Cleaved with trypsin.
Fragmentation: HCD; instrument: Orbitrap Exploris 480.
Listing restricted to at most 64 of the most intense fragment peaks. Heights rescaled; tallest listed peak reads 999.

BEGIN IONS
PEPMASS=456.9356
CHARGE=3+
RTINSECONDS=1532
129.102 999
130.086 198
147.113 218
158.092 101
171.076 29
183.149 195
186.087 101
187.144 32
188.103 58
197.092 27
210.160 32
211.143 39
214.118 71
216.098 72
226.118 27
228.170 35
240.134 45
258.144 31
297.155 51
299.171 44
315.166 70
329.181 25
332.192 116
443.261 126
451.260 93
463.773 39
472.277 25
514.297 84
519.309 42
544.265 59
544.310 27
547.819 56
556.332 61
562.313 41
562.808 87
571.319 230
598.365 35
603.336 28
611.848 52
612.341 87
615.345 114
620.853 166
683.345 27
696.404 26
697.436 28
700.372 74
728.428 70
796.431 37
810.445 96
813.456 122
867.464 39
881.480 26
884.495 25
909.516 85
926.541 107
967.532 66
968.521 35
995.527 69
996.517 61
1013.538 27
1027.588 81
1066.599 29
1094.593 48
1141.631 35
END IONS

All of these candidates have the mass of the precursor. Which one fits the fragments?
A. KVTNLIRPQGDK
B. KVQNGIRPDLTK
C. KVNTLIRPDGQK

Choose C, KVNTLIRPDGQK. The number of matched b and y ions is 12 for A, 6 for B and 16 for C.

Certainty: almost certain
Fragment annotation: 129.102 -> y1-H2O, 571.319 -> y10(2+), 147.113 -> y1, 130.086 -> y1-NH3, 620.853 -> y11(2+), 443.261 -> b4, 813.456 -> y7, 332.192 -> y3, 926.541 -> y8, 451.260 -> prec-NH3(3+), 562.808 -> y10-NH3(2+), 612.341 -> y11-NH3(2+), 909.516 -> y8-NH3, 514.297 -> y9(2+), 1027.588 -> y9, 700.372 -> y6, 216.098 -> internal NT, 214.118 -> internal VN, 315.166 -> y3-NH3, 188.103 -> internal NT-CO, 547.819 -> b10(2+), 611.848 -> b11(2+), 519.309 -> b9(2+), 562.313 -> y10-H2O(2+), 211.143 -> b2-NH3, 463.773 -> y8(2+), 796.431 -> y7-NH3, 1141.631 -> y10, 228.170 -> b2, 210.160 -> b2-H2O, 258.144 -> y2-NH3, 603.336 -> b11-NH3(2+), 683.345 -> y6-NH3, 329.181 -> internal NTL
Likely also present: NAIATPQAK, 2+, precursor 457.26. Ions: 186.087 -> b2, 299.171 -> b3, 544.310 -> y5, 615.345 -> y6, 728.428 -> y7